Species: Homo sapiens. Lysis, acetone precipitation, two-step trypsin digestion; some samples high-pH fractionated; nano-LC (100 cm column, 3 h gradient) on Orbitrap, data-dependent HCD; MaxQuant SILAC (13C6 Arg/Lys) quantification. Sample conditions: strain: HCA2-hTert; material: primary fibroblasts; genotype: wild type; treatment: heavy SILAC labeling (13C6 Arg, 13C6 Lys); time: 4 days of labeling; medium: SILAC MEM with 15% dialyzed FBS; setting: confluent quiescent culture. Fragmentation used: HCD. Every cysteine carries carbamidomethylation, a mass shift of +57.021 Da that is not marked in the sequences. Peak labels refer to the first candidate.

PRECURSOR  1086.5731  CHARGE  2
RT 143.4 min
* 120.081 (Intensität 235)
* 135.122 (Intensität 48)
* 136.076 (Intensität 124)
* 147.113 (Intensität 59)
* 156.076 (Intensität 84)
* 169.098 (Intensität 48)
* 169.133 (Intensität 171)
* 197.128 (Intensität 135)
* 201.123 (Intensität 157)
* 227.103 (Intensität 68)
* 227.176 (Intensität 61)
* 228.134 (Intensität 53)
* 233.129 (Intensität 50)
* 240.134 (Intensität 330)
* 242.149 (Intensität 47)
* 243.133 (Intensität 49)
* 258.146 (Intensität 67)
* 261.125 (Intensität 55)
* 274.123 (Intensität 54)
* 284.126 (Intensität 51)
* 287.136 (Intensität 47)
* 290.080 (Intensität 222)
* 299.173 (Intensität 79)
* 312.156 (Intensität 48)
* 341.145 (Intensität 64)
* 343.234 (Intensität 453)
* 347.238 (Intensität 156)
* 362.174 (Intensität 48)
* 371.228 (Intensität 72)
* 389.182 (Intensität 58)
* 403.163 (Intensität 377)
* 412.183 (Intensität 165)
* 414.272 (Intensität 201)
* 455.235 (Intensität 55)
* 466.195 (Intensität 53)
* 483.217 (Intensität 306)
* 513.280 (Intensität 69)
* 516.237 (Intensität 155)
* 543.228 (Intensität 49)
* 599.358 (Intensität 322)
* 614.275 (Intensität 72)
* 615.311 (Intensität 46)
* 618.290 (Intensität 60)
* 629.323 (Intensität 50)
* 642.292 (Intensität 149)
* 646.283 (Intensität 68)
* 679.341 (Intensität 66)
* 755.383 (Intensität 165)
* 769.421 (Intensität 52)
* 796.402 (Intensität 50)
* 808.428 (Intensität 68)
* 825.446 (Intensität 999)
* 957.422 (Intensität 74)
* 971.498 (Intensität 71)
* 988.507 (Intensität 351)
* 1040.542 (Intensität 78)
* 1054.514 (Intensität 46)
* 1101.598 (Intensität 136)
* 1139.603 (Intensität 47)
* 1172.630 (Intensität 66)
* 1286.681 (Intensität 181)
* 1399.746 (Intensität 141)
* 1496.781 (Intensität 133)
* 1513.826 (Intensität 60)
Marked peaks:
* 147.113 = y1
* 343.234 = y3
* 414.272 = y4
* 599.358 = y6
* 825.446 = y8
* 988.507 = y9
* 1101.598 = y10
* 1172.630 = y11
* 1286.681 = y12
* 1399.746 = y13
* 258.146 = b3
* 371.228 = b4
* 808.428 = y8-NH3
* 971.498 = y9-NH3
* 240.134 = b3-H2O
* 642.292 = b6-H2O
* 755.383 = b7-H2O
* 1054.514 = b10-NH3
* 169.098 = int AP
* 169.133 = int PV-CO
* 197.128 = int PV
* 201.123 = int TV
* 227.103 = int PE
* 227.176 = int LI
* 228.134 = int IN
* 233.129 = int YP-CO
* 243.133 = int EL
* 261.125 = int YP
* 274.123 = int LC
* 284.126 = int PEG
* 290.080 = int CE
* 299.173 = int INA
* 403.163 = int LCE
* 412.183 = int PEGQ
* 483.217 = int PEGQA
* 136.076 = Y immonium
Suggested sequence: GTVLCELINALYPEGQAPVK
Probability correct: 99%
Modified residues: only the fixed ones; Formula: C97H158N24O30S; Calculated mass: 2171.1296 Da; Precursor mass error: +0.9 ppm; Bond coverage: 12 of 19; Neutral mass: 2171.132 Da; Order not fixed by the main ion series: G1-V3, C5-L7, P13-E14, G15-Q16, P18-V19